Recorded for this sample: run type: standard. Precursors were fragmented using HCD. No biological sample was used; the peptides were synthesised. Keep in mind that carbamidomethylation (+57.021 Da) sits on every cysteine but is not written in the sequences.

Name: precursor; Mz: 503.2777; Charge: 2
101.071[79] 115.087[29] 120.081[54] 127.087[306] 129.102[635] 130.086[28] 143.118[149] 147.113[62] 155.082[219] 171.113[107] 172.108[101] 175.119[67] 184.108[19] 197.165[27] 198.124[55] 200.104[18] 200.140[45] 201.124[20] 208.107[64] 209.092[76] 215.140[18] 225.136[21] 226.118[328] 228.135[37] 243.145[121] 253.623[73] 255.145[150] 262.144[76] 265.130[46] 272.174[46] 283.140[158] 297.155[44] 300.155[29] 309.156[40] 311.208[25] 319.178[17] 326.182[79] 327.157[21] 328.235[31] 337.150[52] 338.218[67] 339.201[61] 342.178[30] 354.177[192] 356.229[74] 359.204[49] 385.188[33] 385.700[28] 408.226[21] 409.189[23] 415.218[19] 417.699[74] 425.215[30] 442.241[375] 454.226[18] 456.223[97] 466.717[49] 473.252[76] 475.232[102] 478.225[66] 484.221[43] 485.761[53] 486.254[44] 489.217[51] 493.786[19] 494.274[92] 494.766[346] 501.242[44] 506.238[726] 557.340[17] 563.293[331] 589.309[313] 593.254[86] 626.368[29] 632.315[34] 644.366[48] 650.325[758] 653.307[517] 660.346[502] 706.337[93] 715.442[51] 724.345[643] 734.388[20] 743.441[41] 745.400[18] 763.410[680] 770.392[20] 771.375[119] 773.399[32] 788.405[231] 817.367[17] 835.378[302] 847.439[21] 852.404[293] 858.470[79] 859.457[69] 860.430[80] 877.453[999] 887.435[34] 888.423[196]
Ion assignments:
| m/z | ion |
|---|---|
| 175.119 | y1 |
| 272.174 | y2 |
| 359.204 | y3 |
| 563.293 | y5 |
| 650.325 | y6 |
| 763.410 | y7 |
| 877.453 | y8 |
| 243.145 | b2 |
| 356.229 | b3 |
| 734.388 | b7 |
| 255.145 | y2-NH3 |
| 342.178 | y3-NH3 |
| 632.315 | y6-H2O |
| 745.400 | y7-H2O |
| 860.430 | y8-NH3 |
| 225.136 | b2-H2O |
| 226.118 | b2-NH3 |
| 338.218 | b3-H2O |
| 339.201 | b3-NH3 |
| 328.235 | a3 |
| 494.274 | precursor-H2O^2 |
| 494.766 | precursor-NH3^2 |
| 120.081 | Imm-F |
Sequences that fit:
* KNLSGFSPR - high
Modifications: none; Formula: C44H72N14O13; Calculated mass: 1004.5403 Da; Mass error: +0.5 ppm; Backbone bonds with an ion: 7 of 8; Residues the ladder does not order: G5-F6